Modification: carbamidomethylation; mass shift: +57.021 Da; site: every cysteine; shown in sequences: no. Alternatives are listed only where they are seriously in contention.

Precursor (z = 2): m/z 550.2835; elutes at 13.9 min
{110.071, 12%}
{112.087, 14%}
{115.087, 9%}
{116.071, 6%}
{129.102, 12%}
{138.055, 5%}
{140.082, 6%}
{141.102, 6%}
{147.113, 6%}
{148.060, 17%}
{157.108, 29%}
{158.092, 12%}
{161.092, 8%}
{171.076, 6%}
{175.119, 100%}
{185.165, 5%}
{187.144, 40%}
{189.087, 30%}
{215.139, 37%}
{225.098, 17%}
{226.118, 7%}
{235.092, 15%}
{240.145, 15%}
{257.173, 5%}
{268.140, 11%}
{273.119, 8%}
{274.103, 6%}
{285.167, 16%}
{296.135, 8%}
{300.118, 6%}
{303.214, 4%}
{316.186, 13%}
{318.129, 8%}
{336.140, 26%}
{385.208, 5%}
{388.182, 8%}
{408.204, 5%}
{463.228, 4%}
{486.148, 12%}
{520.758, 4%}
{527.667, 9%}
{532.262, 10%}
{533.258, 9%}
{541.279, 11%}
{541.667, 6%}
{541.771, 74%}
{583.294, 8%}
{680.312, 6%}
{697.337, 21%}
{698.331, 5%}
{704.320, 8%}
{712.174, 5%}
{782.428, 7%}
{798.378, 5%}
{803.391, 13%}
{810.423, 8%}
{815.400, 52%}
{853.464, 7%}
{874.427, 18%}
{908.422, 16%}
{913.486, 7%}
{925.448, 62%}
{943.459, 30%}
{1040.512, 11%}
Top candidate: RQPSNNLDR
Estimated probability: 99%
Calculated monoisotopic mass: 1098.5530 Da | Intensity explained: 53% | Backbone bonds with an ion: 6 of 8 | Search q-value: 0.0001 | Protein: Protein kinase C alpha type (PRKCA, P04409) | Organism: Bos taurus
Fragment ions:
175.119,y1
815.400,y7
408.204,y7^2+
943.459,y8
285.167,b2
583.294,b5
697.337,b6
810.423,b7
925.448,b8
463.228,b8^2+
157.108,y1-H2O
158.092,y1-NH3
273.119,y2-NH3
798.378,y7-NH3
268.140,b2-NH3
680.312,b6-NH3
908.422,b8-NH3
257.173,a2
782.428,a7
541.279,parent-H2O^2+
541.771,parent-NH3^2+
226.118,QP internal
112.087,R-NH3 immonium

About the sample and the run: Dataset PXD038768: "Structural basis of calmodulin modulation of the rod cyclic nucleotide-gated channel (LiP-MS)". Sample origin: Bos taurus. Rod outer segments in LiP buffer, calmodulin titration, 5 min proteinase K or water, boiled, deoxycholate, TCEP/iodoacetamide, trypsin/Lys-C, C18 cleanup; Easy-nLC 1200 C18 120 min gradient, Orbitrap Exploris 480, 41-window DIA; pooled DDA for library. Recorded for this sample: material: rod outer segment membranes. Enzymatic digestion was performed using trypsin. Measured on Orbitrap Exploris 480 (HCD).